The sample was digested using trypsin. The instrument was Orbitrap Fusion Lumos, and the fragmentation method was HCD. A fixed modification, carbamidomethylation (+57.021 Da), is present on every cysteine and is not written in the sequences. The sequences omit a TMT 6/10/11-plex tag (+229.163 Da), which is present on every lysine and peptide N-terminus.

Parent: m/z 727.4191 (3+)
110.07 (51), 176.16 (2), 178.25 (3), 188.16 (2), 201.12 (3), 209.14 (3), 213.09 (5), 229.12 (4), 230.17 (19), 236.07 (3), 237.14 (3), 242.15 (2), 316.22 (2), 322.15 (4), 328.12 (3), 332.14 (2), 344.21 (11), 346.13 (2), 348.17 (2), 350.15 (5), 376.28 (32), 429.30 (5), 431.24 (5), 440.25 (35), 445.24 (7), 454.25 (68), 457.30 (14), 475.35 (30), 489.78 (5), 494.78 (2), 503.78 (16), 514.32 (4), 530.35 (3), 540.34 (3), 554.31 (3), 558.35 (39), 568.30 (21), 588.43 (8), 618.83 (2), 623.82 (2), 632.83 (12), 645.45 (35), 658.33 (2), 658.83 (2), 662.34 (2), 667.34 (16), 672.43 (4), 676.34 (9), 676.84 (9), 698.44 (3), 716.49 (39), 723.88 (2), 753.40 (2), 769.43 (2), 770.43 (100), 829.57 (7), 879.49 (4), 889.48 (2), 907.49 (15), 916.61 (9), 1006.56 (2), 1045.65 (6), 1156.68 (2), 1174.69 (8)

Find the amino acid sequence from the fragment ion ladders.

From precursor m/z 727.4191 and charge 3+, the neutral mass comes to 2179.235 Da.

y ions: C-terminus first, starting mass water plus a proton (19.018):
y1 376.28: +357.26 = K(+229.16)
y2 475.35: +99.07 = V
y3 588.43: +113.08 = L/I
y4 645.45: +57.02 = G
y5 716.49: +71.04 = A
y6 829.57: +113.08 = L/I
y7 916.61: +87.04 = S
y8 1045.65: +129.04 = E
y9 1174.69: +129.04 = E
Beyond the last y ion, up to the whole peptide (MH+): 1005.55 = a gap, not read here

In the b series, reading runs from the N-terminus and begins at a proton (1.007):
b1 344.21: +343.20 = N with the terminal +229.16
b2 457.30: +113.09 = L/I
b3 558.35: +101.05 = T
b5 770.43: +212.08 = a gap that fits D + P (order open)
b6 907.49: +137.06 = H
b7 1006.56: +99.07 = V

That gives NLT(212.08 Da)HVEESLAGLVK; these steps do not settle the rest. Leu and Ile weigh the same, so both are written L.

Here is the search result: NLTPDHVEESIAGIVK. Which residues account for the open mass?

212.08: PD, 212.080 by calculation
Whole peptide: calculated 2179.225 Da, measured 2179.235.

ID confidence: 99%
Peak assignments: imm H at 110.07; int SI at 201.12; int HV-CO at 209.14; int PD at 213.09; int VE at 229.12; whole tag at 230.17; int HV at 237.14; int IAG at 242.15; a1 at 316.22; int EES-H2O at 328.12; b1 at 344.21; int EES at 346.13; int PDH at 350.15; y1 at 376.28; a2 at 429.30; b6-H2O²⁺ at 445.24; b6²⁺ at 454.25; b2 at 457.30; y2 at 475.35; b7-H2O²⁺ at 494.78; b7²⁺ at 503.78; y8-H2O²⁺ at 514.32; a3 at 530.35; b3-H2O at 540.34; b3 at 558.35; b8²⁺ at 568.30; y3 at 588.43; b9-H2O²⁺ at 623.82; b9²⁺ at 632.83; y4 at 645.45; b10-H2O²⁺ at 667.34; b10²⁺ at 676.34; b10²⁺ isotope at 676.84; y5 at 716.49; b11-H2O²⁺ at 723.88; b5-NH3 at 753.40; b5 at 770.43; y6 at 829.57; a6 at 879.49; b6-H2O at 889.48; b6 at 907.49; y7 at 916.61; b7 at 1006.56; y8 at 1045.65; y9-H2O at 1156.68; y9 at 1174.69